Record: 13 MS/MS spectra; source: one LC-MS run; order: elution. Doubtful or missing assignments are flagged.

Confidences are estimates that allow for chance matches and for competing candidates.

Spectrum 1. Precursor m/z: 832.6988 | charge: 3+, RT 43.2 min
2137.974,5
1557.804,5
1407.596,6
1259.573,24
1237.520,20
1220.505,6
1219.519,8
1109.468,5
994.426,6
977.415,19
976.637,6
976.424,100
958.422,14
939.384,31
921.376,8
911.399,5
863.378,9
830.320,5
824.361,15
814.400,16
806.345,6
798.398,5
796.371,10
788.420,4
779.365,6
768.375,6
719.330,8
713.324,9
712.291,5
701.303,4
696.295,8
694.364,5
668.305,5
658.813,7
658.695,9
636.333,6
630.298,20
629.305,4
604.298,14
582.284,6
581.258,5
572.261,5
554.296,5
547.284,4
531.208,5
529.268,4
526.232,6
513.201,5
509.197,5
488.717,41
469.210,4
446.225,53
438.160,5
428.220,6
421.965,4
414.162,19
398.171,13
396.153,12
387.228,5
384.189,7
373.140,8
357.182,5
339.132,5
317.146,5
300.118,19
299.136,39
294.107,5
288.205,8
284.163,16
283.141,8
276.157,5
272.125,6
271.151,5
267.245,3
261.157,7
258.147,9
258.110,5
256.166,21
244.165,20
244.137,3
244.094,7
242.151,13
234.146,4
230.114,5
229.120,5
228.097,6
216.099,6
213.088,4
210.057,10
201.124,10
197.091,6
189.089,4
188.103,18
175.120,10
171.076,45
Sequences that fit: {"GGP[Oxidation]GEPGQDGAP[Oxidation]GQP[Oxidation]GLP[Oxidation]GSDGTP[Oxidation]GEK": "leaning"}
Neutral mass: 2495.075 Da
Peaks accounted for:
* 976.42 = y10
* 446.23 = y4
* 171.08 = int GP[Oxidation]
* 488.72 = y10²⁺
* 299.14 = int P[Oxidation]GQ
* 939.38 = b11
* 1259.57 = y13
* 1237.52 = b14
* 630.30 = y13²⁺
* 300.12 = int P[Oxidation]GE
* 414.16 = b5
* 284.16 = int P[Oxidation]GL
* 604.30 = y6
* 958.42 = y10-H2O
* 398.17 = int PGQD
* 396.15 = b5-H2O
* 863.38 = y9
* 258.15 = y2-H2O
* 696.30 = b8
* 1219.52 = b14-H2O
* 283.14 = int PGQ
* 921.38 = b11-H2O
* 373.14 = int P[Oxidation]GSD
* 719.33 = y7
* 244.09 = int QD
* 779.37 = y16²⁺
* 216.10 = int QD-CO
* 806.35 = y8
* 1407.60 = b16
* 1220.51 = b14-NH3
* 526.23 = int PGQDGA
* 272.13 = int GTP[Oxidation]
* 228.10 = b3
* 428.22 = y4-H2O
* 276.16 = y2
* 1109.47 = b13
* 258.11 = int P[Oxidation]GS
* 668.31 = a8
* 531.21 = int P[Oxidation]GSDGT
* 701.30 = y7-H2O
* 529.27 = y5-H2O
* 469.21 = int P[Oxidation]GQP[Oxidation]G

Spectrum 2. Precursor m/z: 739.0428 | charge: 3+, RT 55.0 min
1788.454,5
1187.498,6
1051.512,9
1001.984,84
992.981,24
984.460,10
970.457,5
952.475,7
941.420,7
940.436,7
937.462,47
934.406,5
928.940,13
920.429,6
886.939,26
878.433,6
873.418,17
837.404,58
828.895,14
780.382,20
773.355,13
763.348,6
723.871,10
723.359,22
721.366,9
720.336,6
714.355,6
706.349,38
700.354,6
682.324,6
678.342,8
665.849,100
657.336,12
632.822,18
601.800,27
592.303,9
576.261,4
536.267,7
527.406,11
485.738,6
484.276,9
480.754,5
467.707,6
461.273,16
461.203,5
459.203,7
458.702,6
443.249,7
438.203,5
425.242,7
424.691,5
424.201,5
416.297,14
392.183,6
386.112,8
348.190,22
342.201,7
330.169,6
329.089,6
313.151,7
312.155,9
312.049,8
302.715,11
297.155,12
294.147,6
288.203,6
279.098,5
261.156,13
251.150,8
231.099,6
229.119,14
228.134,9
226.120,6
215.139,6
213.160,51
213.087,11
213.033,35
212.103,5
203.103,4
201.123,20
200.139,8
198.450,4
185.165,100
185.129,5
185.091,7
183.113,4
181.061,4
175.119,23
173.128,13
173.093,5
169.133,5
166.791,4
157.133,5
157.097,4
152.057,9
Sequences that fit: {"LVETVNNN[Deamidated]FSERHEEIRK": "confident"}
Matched intensity: 55%
Cleavages seen: 10 of 17
Neutral mass: 2214.107 Da
Order not fixed by the main ion series: F9-E11, R12-E15, I16-K18
Peaks accounted for:
* 185.17 = a2
* 665.85 = y10²⁺
* 1001.98 = y16²⁺
* 837.40 = y13²⁺
* 213.16 = b2
* 937.46 = y15²⁺
* 886.94 = y14²⁺
* 992.98 = y16-H2O²⁺
* 723.36 = y11²⁺
* 201.12 = int TV
* 780.38 = y12²⁺
* 416.30 = y3
* 828.90 = y13-NH3²⁺
* 229.12 = int VE
* 173.13 = int TV-CO
* 928.94 = y15-NH3²⁺
* 657.34 = y10-NH3²⁺
* 213.09 = int ET-H2O
* 484.28 = y7²⁺
* 1051.51 = y17²⁺
* 200.14 = y3-NH3²⁺
* 425.24 = b4-H2O
* 342.20 = b3
* 443.25 = b4
* 714.36 = y11-H2O²⁺
* 878.43 = y14-NH3²⁺
* 231.10 = int ET
* 203.10 = int ET-CO
* 183.11 = int TV-H2O

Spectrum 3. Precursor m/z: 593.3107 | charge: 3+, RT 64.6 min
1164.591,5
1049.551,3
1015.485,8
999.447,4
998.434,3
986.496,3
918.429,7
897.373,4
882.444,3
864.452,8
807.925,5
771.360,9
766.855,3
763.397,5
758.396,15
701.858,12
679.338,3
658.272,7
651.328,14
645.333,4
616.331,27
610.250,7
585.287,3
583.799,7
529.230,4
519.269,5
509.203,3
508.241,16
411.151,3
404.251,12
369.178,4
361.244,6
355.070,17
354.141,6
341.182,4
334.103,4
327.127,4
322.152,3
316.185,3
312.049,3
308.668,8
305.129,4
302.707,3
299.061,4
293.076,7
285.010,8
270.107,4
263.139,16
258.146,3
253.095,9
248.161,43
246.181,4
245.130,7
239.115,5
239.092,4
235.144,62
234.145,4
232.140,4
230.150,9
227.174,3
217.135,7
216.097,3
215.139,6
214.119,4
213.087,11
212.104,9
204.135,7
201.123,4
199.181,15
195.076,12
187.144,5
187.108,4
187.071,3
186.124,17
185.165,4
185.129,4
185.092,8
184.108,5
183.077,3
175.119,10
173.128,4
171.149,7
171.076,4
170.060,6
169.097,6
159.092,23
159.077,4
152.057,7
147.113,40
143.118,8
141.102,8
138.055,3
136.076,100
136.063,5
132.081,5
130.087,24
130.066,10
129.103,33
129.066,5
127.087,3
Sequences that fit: {"YVITHDK[Carbamidomethyl]TFPDGVTK": "fairly confident"}
Matched intensity: 56%
Cleavages seen: 12 of 14
Neutral mass: 1776.910 Da
Order not fixed by the main ion series: P10-D11, G12-V13
Peaks accounted for:
* 136.08 = imm. Y
* 235.14 = a2
* 248.16 = y2
* 147.11 = y1
* 129.10 = y1-H2O
* 616.33 = y6
* 130.09 = y1-NH3
* 263.14 = b2
* 758.40 = y13²⁺
* 651.33 = y11²⁺
* 701.86 = y12²⁺
* 404.25 = y4
* 213.09 = int PD
* 253.10 = int HD
* 230.15 = y2-H2O
* 185.09 = int PD-CO
* 864.45 = y8
* 308.67 = y6²⁺
* 245.13 = b2-H2O
* 215.14 = int IT
* 354.14 = int THD
* 763.40 = y7
* 807.93 = y14²⁺
* 187.14 = int IT-CO
* 1164.59 = y10
* 239.12 = int TH
* 173.13 = int VT-CO
* 201.12 = int VT
* 270.11 = int PDG
* 369.18 = int PDGV
* 258.15 = int GVT
* 1049.55 = y9

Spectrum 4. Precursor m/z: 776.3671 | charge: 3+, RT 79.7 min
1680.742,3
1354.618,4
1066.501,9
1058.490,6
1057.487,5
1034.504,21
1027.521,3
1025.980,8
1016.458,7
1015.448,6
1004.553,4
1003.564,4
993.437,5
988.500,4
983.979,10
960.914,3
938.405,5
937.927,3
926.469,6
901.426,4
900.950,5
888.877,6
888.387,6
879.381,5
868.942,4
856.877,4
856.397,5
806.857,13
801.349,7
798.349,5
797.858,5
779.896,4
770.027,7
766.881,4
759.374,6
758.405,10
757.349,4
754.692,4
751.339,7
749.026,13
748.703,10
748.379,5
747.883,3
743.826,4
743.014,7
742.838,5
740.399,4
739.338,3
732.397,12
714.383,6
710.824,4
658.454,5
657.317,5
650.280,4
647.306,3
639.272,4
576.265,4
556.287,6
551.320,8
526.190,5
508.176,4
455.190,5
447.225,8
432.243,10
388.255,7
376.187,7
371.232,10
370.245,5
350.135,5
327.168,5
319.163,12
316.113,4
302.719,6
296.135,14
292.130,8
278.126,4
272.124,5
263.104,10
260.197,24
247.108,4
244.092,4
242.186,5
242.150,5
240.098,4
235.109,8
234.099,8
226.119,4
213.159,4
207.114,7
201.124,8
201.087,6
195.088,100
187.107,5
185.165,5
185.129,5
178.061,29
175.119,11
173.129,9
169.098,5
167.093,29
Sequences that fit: {"GHTDDIEM[Oxidation]RDLGQQYYQLK isolated at M+1": "confident"}
Matched intensity: 43%
Cleavages seen: 10 of 18
Neutral mass: 2326.079 Da (M+1 peak)
Order not fixed by the main ion series: G1-H2, M8-L11, G12-Q14, L18-K19
Peaks accounted for:
* 195.09 = b2
* 167.09 = a2
* 260.20 = y2
* 1034.50 = y17-CH4SO²⁺
* 296.14 = b3
* 806.86 = b14²⁺
* 371.23 = y3-NH3
* 1066.50 = y17²⁺
* 551.32 = y4
* 388.26 = y3
* 770.03 = precursor-H2O³⁺
* 714.38 = y5
* 888.39 = b15²⁺
* 798.35 = b14-NH3²⁺
* 797.86 = b14-H2O²⁺
* 455.19 = int QYY
* 1057.49 = y17-H2O²⁺
* 900.95 = y14²⁺
* 526.19 = b5
* 879.38 = b15-H2O²⁺
* 370.25 = y3-H2O
* 242.19 = y2-H2O
* 278.13 = b3-H2O
* 779.90 = y12²⁺
* 639.27 = b6
* 650.28 = b11²⁺
* 508.18 = b5-H2O
* 960.91 = b16-H2O²⁺
* 1027.52 = y8

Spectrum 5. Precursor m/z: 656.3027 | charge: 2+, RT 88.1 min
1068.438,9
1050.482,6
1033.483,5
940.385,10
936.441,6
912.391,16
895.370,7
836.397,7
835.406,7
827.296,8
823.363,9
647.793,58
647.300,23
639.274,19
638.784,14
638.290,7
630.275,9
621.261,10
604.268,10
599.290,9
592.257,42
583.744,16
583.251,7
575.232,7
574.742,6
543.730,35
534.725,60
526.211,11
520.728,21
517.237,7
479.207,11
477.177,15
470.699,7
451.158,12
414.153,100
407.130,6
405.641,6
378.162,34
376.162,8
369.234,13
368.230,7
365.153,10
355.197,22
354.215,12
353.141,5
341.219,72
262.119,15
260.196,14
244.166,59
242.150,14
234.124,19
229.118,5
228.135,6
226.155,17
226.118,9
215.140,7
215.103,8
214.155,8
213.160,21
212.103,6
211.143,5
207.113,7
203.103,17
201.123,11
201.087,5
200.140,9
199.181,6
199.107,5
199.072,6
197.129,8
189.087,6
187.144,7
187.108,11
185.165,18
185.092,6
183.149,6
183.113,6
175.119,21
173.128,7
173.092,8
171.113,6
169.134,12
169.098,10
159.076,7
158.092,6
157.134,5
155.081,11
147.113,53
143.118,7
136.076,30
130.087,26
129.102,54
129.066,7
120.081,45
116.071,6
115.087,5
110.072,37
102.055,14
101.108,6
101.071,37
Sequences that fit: {"NFNIGQDIQPK with a calcium ion in place of two protons (+37.947 Da) (unlocalised)": "fairly confident"}
Neutral mass: 1310.591 Da
Peaks accounted for:
* 244.17 = y2
* 647.79 = precursor-NH3²⁺
* 129.10 = y1-H2O
* 147.11 = y1
* 120.08 = imm. F
* 101.07 = imm. Q
* 130.09 = y1-NH3
* 647.30 = precursor-H2O²⁺
* 355.20 = y3-NH3
* 234.12 = a2
* 226.16 = y2-H2O
* 912.39 = a8
* 262.12 = b2
* 354.22 = y3-H2O
* 940.39 = b8
* 621.26 = y5-NH3
* 823.36 = y7
* 1068.44 = b9
* 599.29 = y10²⁺
* 827.30 = b7
* 376.16 = b3
* 638.29 = y5
* 517.24 = y9-NH3²⁺
* 1050.48 = y9
* 101.11 = imm. K
* 936.44 = y8

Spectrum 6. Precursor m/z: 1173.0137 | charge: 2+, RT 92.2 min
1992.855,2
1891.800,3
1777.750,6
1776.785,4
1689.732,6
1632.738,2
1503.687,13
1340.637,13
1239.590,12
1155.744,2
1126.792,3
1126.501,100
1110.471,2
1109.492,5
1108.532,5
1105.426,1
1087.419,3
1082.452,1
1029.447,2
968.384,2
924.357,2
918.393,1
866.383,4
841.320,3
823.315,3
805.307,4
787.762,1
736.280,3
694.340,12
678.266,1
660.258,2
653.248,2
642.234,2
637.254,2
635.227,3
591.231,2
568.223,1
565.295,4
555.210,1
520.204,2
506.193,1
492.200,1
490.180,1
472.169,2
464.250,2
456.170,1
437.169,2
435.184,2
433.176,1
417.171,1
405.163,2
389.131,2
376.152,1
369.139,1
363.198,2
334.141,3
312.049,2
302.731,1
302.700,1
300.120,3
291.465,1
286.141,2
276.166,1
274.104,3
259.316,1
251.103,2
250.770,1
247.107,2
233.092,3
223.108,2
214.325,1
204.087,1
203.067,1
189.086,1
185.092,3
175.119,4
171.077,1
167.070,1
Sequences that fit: {"YSTTDSGEYTIPYGDETTSTR isolated at M+1": "confident"}
Matched intensity: 75%
Cleavages seen: 18 of 20
Neutral mass: 2344.013 Da (M+1 peak)
Order not fixed by the main ion series: Y1-S2, G14-D15
Peaks accounted for:
* 1126.50 = y10
* 1340.64 = y12
* 1503.69 = y13
* 694.34 = y6
* 1239.59 = y11
* 1689.73 = y15
* 1109.49 = y10-NH3
* 175.12 = y1
* 866.38 = y8
* 1776.79 = y16
* 565.30 = y5
* 841.32 = b8
* 1087.42 = b10-H2O
* 823.32 = b8-H2O
* 1891.80 = y17
* 334.14 = b3-H2O
* 274.10 = int SGE
* 233.09 = b2-H2O
* 389.13 = int DSGE
* 1632.74 = y14
* 405.16 = int STTD
* 464.25 = y4
* 437.17 = int SGEY
* 1029.45 = y9
* 637.25 = b6-H2O
* 363.20 = y3
* 251.10 = b2
* 223.11 = a2
* 1992.86 = y18
* 435.18 = b4-H2O
* 568.22 = b5
* 189.09 = int ST
* 1082.45 = y20-NH3²⁺
* 276.17 = y2
* 1105.43 = b10
* 171.08 = int ST-H2O
* 203.07 = int DS

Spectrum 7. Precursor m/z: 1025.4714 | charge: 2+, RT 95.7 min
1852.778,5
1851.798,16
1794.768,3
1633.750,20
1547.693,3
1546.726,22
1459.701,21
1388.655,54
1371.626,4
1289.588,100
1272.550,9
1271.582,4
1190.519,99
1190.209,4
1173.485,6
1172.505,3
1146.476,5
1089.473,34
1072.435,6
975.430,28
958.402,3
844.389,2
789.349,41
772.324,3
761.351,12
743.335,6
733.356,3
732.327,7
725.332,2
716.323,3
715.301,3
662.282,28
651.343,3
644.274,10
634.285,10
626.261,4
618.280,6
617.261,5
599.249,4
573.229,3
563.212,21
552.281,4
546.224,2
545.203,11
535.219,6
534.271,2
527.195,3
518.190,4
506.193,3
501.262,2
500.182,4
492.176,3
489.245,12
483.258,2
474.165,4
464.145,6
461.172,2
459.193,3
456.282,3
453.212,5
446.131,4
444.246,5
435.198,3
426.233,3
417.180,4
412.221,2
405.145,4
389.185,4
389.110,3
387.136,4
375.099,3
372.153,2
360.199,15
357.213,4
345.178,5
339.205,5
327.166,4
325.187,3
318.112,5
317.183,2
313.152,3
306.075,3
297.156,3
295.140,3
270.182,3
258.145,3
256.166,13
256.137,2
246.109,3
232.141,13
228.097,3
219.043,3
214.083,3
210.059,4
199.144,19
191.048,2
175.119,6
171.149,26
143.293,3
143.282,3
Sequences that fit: no confident match
Neutral mass: 2048.928 Da

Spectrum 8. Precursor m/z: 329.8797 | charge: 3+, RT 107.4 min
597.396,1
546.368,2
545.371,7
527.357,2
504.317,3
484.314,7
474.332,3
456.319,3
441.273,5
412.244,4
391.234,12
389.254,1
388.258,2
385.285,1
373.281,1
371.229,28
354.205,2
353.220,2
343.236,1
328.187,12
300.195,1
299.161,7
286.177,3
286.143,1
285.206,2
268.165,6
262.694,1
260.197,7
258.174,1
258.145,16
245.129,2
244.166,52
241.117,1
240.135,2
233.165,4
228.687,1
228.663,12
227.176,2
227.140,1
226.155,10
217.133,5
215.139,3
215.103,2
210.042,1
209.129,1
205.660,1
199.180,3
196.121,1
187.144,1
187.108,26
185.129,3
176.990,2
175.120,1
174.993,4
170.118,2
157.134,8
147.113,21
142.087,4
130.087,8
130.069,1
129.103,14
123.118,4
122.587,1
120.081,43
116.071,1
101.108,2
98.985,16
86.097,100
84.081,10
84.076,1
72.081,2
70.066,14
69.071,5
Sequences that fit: {"AK[Carboxymethyl]LILFPK": "leaning"}
Neutral mass: 986.617 Da
Peaks accounted for:
* 86.10 = imm. L/I
* 244.17 = y2
* 120.08 = imm. F
* 371.23 = b3
* 147.11 = y1
* 258.15 = b2
* 129.10 = y1-H2O
* 70.07 = imm. P
* 391.23 = y3
* 84.08 = imm. K-NH3
* 226.16 = y2-H2O
* 130.09 = y1-NH3
* 484.31 = b4
* 217.13 = int FP-CO
* 199.18 = int LI-CO
* 456.32 = a4
* 504.32 = y4
* 101.11 = imm. K
* 245.13 = int FP
* 240.14 = b2-H2O
* 354.21 = b3-NH3
* 227.18 = int LI
* 353.22 = b3-H2O
* 122.59 = y2²⁺
* 227.14 = y2-NH3
* 343.24 = a3
* 300.20 = int K[Carboxymethyl]L
* 597.40 = b5
* 196.12 = y3²⁺
* 241.12 = b2-NH3

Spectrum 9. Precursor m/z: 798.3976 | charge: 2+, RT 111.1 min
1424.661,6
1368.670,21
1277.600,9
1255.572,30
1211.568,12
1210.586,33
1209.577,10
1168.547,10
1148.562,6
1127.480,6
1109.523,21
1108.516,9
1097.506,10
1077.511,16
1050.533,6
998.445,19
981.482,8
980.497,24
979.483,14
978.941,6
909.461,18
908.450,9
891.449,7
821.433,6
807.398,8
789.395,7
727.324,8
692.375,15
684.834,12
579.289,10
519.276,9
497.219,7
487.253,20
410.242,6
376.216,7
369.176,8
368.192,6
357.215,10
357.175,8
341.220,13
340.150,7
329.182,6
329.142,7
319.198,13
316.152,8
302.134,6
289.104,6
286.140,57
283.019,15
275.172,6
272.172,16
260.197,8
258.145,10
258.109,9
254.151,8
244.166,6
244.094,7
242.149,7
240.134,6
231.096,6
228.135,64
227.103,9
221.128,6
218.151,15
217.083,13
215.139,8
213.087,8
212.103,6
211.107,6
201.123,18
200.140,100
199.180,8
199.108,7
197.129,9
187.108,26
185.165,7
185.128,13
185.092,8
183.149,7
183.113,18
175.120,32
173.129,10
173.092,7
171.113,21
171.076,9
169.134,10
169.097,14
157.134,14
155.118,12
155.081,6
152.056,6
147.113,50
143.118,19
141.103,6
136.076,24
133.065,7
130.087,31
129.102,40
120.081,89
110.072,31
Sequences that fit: {"NILSAVGVDADAETAK + a sodium ion in place of a proton (+21.982 Da) (site open)": "fairly confident"}
Neutral mass: 1594.781 Da
Peaks accounted for:
* 200.14 = a2
* 228.14 = b2
* 286.14 = int VDA
* 147.11 = y1
* 129.10 = y1-H2O
* 130.09 = y1-NH3
* 1255.57 = y13
* 1368.67 = y14
* 998.45 = y10
* 201.12 = y2-NH3
* 1077.51 = b11
* 218.15 = y2
* 341.22 = b3
* 319.20 = y3
* 684.83 = y14²⁺
* 1168.55 = y12
* 258.15 = int SAV
* 1097.51 = y11
* 1277.60 = b13
* 519.28 = y5
* 727.32 = y7
* 789.40 = precursor-H2O²⁺
* 240.13 = int SAV-H2O
* 302.13 = int AET
* 410.24 = b4-H2O
* 1148.56 = b12
* 211.11 = b2-NH3

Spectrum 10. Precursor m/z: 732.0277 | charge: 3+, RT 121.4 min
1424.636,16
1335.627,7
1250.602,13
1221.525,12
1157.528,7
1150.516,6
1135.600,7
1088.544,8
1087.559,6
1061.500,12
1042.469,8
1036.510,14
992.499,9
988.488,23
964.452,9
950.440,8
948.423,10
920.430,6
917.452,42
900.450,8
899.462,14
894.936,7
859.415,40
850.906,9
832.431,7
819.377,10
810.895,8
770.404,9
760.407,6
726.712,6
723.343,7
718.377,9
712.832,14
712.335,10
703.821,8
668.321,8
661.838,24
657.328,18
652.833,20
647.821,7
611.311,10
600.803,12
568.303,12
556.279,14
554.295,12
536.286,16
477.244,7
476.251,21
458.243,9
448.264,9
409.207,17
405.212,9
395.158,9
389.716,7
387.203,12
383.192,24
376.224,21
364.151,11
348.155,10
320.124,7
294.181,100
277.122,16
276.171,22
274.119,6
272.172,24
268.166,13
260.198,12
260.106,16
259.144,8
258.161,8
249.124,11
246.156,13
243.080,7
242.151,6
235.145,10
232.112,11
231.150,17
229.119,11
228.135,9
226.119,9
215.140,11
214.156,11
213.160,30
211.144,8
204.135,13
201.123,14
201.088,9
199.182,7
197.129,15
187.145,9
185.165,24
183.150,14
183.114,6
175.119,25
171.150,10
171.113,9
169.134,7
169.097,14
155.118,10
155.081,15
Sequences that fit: {"KFEAPGLDGNQHEITFDFK isolated at M+1": "confident"}
Matched intensity: 36%
Cleavages seen: 12 of 18
Neutral mass: 2193.061 Da (M+1 peak)
Order not fixed by the main ion series: K1-F2, G6-D8, G9-Q11, F18-K19
Peaks accounted for:
* 294.18 = y2
* 859.42 = y15²⁺
* 383.19 = int PGLD
* 276.17 = b2
* 476.25 = b4
* 657.33 = y5
* 409.21 = y3
* 556.28 = y4
* 712.83 = b13²⁺ isotope
* 899.46 = y7
* 1036.51 = y8
* 268.17 = int PGL
* 387.20 = b3-H2O
* 364.15 = int TFD
* 348.16 = int FEA
* 712.34 = b13²⁺
* 770.40 = y6
* 226.12 = int APG
* 850.91 = y15-NH3²⁺
* 405.21 = b3
* 458.24 = b4-H2O
* 950.44 = b17²⁺
* 259.14 = b2-NH3
* 810.90 = y14²⁺
* 258.16 = b2-H2O
* 703.82 = b13-NH3²⁺
* 668.32 = y11²⁺
* 1335.63 = y11
* 647.82 = b12²⁺
* 894.94 = y16²⁺

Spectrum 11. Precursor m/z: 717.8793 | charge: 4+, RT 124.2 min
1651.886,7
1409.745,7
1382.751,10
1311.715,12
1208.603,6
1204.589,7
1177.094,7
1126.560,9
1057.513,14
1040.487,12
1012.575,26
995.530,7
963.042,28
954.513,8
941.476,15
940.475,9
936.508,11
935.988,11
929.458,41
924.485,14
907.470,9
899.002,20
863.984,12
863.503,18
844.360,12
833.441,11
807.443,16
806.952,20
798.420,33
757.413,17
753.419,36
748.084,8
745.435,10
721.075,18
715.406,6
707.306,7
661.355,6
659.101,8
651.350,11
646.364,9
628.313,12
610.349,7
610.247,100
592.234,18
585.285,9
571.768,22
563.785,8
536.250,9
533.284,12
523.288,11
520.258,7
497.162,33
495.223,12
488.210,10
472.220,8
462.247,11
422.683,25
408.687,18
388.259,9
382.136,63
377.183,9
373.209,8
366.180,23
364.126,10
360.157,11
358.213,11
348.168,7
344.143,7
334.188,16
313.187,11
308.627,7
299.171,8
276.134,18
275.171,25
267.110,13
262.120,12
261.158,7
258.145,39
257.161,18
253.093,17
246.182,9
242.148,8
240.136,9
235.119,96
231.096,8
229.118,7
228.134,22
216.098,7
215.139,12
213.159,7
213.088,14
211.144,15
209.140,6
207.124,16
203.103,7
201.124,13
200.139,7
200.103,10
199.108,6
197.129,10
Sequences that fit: {"IDHEDPHVQALVMAPTRELAQQIQK isolated at M+1": "confident"}
Matched intensity: 66%
Cleavages seen: 16 of 24
Neutral mass: 2867.488 Da (M+1 peak)
Order not fixed by the main ion series: I1-D2, P15-L19, A20-Q22, Q24-K25
Peaks accounted for:
* 610.25 = b5
* 235.12 = int PH
* 382.14 = int DHE
* 258.15 = y2-NH3
* 753.42 = y20³⁺
* 497.16 = int DHED
* 798.42 = y14-NH3²⁺
* 963.04 = y17²⁺
* 1012.58 = y18²⁺
* 422.68 = b7²⁺
* 275.17 = y2
* 366.18 = b3
* 571.77 = b10²⁺
* 228.13 = int VQ
* 899.00 = y16²⁺
* 806.95 = y14²⁺
* 863.50 = y15²⁺
* 721.08 = y19³⁺
* 257.16 = y2-H2O
* 592.23 = b5-H2O
* 253.09 = int DH
* 757.41 = y13²⁺
* 207.12 = int PH-CO
* 334.19 = int PHV
* 213.09 = int DP
* 267.11 = int HE
* 201.12 = a2
* 628.31 = b11²⁺
* 844.36 = b7
* 1311.72 = y11
* 495.22 = b4
* 533.28 = int PHVQA
* 462.25 = int PHVQ
* 358.21 = y6²⁺
* 313.19 = int QAL
* 1382.75 = y12
* 364.13 = int DHE-H2O
* 200.10 = int QA
* 388.26 = y3
* 536.25 = b9²⁺
* 299.17 = int VQA
* 472.22 = b8²⁺
* 954.51 = y17-NH3²⁺
* 707.31 = b6
* 229.12 = b2
* 200.14 = int VQ-CO
* 213.16 = int LV
* 348.17 = b3-H2O
* 715.41 = y6
* 199.11 = int PT

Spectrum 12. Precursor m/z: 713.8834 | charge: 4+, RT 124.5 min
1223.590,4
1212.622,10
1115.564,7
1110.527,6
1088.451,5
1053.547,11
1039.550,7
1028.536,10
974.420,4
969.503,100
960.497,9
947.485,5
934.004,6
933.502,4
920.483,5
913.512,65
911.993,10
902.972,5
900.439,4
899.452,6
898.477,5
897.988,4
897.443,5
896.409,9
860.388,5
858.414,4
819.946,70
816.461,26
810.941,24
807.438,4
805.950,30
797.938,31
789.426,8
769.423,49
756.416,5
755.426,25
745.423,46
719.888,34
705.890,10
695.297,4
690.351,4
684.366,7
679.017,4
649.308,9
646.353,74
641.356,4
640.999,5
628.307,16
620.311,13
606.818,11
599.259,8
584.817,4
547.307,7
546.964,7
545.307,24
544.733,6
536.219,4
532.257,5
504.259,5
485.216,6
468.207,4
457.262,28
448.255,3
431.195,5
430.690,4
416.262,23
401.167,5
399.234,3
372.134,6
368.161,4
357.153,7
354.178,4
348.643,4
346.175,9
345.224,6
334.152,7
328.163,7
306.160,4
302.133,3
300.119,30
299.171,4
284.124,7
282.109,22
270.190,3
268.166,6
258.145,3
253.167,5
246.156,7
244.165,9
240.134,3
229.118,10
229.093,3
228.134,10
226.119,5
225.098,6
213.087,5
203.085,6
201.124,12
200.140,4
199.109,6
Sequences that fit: {"LRELEEELRAAGAVTPSDPAVTEAVAR isolated at M+2": "confident"}
Matched intensity: 67%
Cleavages seen: 19 of 26
Neutral mass: 2851.504 Da (M+2 peak)
Order not fixed by the main ion series: L1-R2, L4-E5, L8-R9, A10-G12, A26-R27
Peaks accounted for:
* 969.50 = b18²⁺
* 646.35 = y6
* 819.95 = b15²⁺
* 913.51 = y9
* 769.42 = b14²⁺
* 745.42 = y7
* 719.89 = b13²⁺
* 300.12 = int PSD
* 457.26 = y9²⁺
* 816.46 = y8
* 545.31 = y5
* 810.94 = b15-H2O²⁺
* 416.26 = y4
* 282.11 = int PSD-H2O
* 201.12 = int VT
* 606.82 = y12²⁺
* 1053.55 = b20²⁺
* 1028.54 = y10
* 228.13 = int GAV
* 911.99 = b17²⁺
* 1212.62 = y12
* 960.50 = b18-H2O²⁺
* 246.16 = y2
* 546.96 = b15³⁺
* 1115.56 = y11
* 284.12 = int DPA
* 684.37 = b12²⁺
* 345.22 = y3
* 268.17 = int PAV
* 899.45 = b7
* 199.11 = int TP
* 213.09 = int DP
* 401.17 = int TPSD
* 902.97 = b17-H2O²⁺
* 253.17 = b2-NH3
* 468.21 = int PSDPA
* 679.02 = b19³⁺
* 299.17 = int AGAV
* 641.36 = b5
* 584.82 = b9²⁺
* 448.26 = y9-H2O²⁺
* 399.23 = b3
* 302.13 = int TEA
* 270.19 = b2

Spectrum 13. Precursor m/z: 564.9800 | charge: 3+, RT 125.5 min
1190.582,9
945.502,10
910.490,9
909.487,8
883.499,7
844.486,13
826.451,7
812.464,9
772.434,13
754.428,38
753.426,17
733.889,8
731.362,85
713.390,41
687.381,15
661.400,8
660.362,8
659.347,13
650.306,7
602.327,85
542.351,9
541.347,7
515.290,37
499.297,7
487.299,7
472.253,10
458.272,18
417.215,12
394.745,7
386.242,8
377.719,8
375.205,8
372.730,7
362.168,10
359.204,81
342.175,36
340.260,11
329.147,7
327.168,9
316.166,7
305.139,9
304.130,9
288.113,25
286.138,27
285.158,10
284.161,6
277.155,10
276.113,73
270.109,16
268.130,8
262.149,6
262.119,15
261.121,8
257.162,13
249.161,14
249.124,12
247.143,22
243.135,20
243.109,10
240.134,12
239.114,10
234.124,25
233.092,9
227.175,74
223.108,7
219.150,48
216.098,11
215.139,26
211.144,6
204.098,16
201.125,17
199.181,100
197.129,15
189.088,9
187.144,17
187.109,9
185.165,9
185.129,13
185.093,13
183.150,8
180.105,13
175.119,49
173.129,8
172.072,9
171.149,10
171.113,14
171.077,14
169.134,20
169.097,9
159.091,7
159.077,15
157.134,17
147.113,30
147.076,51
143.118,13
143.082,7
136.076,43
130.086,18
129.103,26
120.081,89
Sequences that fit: {"LILEVSQ[Deamidated]HLGDNVVR": "fairly confident"}
Matched intensity: 24%
Cleavages seen: 8 of 14
Neutral mass: 1691.918 Da
Order not fixed by the main ion series: E4-Q7, N12-V14
Peaks accounted for:
* 199.18 = a2
* 602.33 = y5
* 227.18 = b2
* 175.12 = y1
* 754.43 = y7-H2O
* 286.14 = int LGD
* 772.43 = y7
* 257.16 = y2-NH3
* 659.35 = y6
* 340.26 = b3
* 910.49 = y8 isotope
* 377.72 = y7-H2O²⁺
* 909.49 = y8
* 733.89 = y13²⁺
* 329.15 = int DNV
* 487.30 = y4

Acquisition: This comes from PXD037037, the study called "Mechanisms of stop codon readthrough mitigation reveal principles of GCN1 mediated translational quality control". The study covers Caenorhabditis elegans and Homo sapiens. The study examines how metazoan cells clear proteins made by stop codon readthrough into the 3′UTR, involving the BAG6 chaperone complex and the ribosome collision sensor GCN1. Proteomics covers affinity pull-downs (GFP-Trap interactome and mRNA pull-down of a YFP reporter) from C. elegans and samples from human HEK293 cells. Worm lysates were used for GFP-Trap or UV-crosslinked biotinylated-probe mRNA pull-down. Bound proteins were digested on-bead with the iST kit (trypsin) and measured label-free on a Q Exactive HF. Proteins were cut into peptides with trypsin. Spectra were recorded on Q Exactive HF using HCD fragmentation.